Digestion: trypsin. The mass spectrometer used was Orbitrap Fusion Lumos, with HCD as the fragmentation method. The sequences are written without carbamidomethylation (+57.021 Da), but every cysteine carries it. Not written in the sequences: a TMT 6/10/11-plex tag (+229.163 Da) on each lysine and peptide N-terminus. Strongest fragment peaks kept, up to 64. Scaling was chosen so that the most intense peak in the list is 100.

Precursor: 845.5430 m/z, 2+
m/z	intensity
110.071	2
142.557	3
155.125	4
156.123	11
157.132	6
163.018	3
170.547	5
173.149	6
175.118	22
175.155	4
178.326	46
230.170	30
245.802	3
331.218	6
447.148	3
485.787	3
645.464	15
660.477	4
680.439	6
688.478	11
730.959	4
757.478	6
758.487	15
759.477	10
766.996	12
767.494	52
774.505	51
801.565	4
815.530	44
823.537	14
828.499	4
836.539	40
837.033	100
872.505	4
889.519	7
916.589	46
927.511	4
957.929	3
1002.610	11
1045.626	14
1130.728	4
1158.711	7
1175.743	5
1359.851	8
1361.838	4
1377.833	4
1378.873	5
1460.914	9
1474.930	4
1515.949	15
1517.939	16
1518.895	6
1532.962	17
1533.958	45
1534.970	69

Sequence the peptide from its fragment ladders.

The precursor's neutral mass is 1689.071 Da, given m/z 845.5430 and charge 2+.

The y ions, taken from the C-terminus, build up from water plus a proton (19.018):
y1 175.118: +156.100 = R
y3 645.464: +470.346 = a gap, perhaps K(+229.16) + L/I
y4 774.505: +129.041 = E
y5 889.519: +115.014 = D
y6 1002.610: +113.091 = L/I
y7 1359.851: +357.241 = K(+229.16)
Subtracting the last y ion from MH+: 330.23 = T with the terminal +229.16

The b series goes from the N-terminus, and its starting value is a proton (1.007):
b1 331.218: +330.211 = T with the terminal +229.16
b2 688.478: +357.260 = K(+229.16)
b3 801.565: +113.087 = L/I
b4 916.589: +115.024 = D
b5 1045.626: +129.037 = E
b6 1158.711: +113.085 = L/I
b7 1515.949: +357.238 = K(+229.16)
Remaining mass between the last b ion and MH+ - H2O: 156.12 = R

Peptide match TKLDELKR; calc. mass 1689.076 Da. Caveat: nothing in these steps tells L from I.

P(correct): 99%
Labelled peaks: y1 (175.118); intact tag (230.170); b1 (331.218); y3 (645.464); a2 (660.477); y7++ (680.439); b2 (688.478); y4-NH3 (757.478); b7++ (758.487); y4 (774.505); b3 (801.565); precursor-H2O++ (836.539); precursor-NH3++ (837.033); y5-NH3 (872.505); y5 (889.519); b4 (916.589); y6 (1002.610); b5 (1045.626); b6 (1158.711); y7 (1359.851); b7 (1515.949)